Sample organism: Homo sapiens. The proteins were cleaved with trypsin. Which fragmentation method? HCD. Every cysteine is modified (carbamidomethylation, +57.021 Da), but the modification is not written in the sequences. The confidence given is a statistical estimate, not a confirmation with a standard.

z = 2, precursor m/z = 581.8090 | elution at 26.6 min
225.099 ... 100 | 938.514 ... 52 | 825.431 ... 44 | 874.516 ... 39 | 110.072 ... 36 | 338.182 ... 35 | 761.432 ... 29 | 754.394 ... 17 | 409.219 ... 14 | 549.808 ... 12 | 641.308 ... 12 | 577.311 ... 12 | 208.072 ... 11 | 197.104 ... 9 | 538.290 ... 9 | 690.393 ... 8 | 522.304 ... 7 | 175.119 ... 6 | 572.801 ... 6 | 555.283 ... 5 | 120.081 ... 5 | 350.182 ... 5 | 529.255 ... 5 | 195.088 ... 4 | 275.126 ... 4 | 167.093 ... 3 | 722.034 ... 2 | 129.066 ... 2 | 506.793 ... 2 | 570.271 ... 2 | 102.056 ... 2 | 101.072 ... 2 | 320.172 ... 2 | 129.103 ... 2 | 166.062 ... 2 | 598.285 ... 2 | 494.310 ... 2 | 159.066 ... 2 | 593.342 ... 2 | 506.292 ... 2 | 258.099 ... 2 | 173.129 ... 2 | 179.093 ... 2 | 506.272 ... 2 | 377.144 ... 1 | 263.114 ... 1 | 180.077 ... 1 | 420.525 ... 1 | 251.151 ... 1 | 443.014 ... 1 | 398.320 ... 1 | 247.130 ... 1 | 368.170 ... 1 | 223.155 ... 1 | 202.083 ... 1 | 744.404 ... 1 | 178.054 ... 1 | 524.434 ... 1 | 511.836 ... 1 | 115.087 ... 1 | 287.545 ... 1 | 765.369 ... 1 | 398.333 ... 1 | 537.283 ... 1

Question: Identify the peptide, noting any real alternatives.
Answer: SHLALAM[Oxidation]FTR (confidence 0.99)

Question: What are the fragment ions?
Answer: imm(H) at 110.072 | imm(F) at 120.081 | y1+ at 175.119 | a2+ at 197.104 | HL-CO internal at 223.155 | b2+ at 225.099 | HL internal at 251.151 | b3-H2O+ at 320.172 | b3+ at 338.182 | b4+ at 409.219 | a5+ at 494.310 | y4-CH4SO+ at 506.272 | y9-CH4SO++ at 506.292 | b5+ at 522.304 | y9++ at 538.290 | precursor-CH4SO++ at 549.808 | y4+ at 570.271 | precursor-H2O++ at 572.801 | y5-CH4SO+ at 577.311 | b6+ at 593.342 | y5+ at 641.308 | y6-CH4SO+ at 690.393 | y6+ at 754.394 | y7-CH4SO+ at 761.432 | y7+ at 825.431 | y8-CH4SO+ at 874.516 | y8+ at 938.514